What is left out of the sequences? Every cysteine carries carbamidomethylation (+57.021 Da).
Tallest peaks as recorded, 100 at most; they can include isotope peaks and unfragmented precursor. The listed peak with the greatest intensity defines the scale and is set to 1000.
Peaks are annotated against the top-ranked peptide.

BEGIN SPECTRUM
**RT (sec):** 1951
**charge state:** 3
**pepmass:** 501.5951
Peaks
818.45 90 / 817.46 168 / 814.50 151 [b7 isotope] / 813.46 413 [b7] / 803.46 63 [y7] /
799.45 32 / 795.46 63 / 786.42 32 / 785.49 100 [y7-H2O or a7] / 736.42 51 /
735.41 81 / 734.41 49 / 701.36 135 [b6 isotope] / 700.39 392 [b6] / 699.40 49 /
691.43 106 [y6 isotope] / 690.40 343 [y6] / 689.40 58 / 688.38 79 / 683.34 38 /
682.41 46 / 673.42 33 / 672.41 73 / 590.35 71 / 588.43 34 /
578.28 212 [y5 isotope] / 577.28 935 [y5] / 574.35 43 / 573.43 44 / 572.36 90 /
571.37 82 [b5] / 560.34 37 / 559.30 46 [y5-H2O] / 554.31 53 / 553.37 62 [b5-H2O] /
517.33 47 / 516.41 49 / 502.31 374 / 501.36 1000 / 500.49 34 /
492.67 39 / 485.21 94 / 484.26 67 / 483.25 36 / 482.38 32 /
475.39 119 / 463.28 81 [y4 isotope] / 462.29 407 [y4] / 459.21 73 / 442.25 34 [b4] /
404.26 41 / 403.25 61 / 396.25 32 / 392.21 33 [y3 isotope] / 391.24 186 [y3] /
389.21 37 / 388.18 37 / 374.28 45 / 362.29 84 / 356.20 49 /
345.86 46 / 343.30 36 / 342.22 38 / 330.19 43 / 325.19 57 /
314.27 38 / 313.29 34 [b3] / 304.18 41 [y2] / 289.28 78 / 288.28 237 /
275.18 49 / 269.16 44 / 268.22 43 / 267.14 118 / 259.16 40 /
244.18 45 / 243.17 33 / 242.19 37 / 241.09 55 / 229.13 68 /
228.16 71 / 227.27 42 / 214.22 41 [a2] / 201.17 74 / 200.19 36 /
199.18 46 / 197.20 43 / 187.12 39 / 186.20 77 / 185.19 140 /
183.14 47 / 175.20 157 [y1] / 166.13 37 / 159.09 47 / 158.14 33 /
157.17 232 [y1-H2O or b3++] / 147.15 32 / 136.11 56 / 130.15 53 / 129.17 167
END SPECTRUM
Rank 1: KIAEQ[+0.9840]ELLDASER
Reliability: 98%
Modifications: deamidation on Q5
Molecular formula: C63H107N17O25
Calculated monoisotopic mass: 1501.7624 Da
Intensity explained: 42%
Cleavages seen: 10 of 12
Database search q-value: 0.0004

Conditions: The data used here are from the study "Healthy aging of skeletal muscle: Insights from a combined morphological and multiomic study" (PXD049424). The biological material was derived from Homo sapiens. Experimental condition: material: skeletal muscle biopsy; clinical group: healthy (no neuromuscular disorder); extract: whole tissue protein lysate, tryptic digest. Digestion of the proteins employed trypsin. Spectra were recorded on Orbitrap Fusion Lumos using HCD fragmentation. Expect fragment mass errors of up to 0.5 m/z.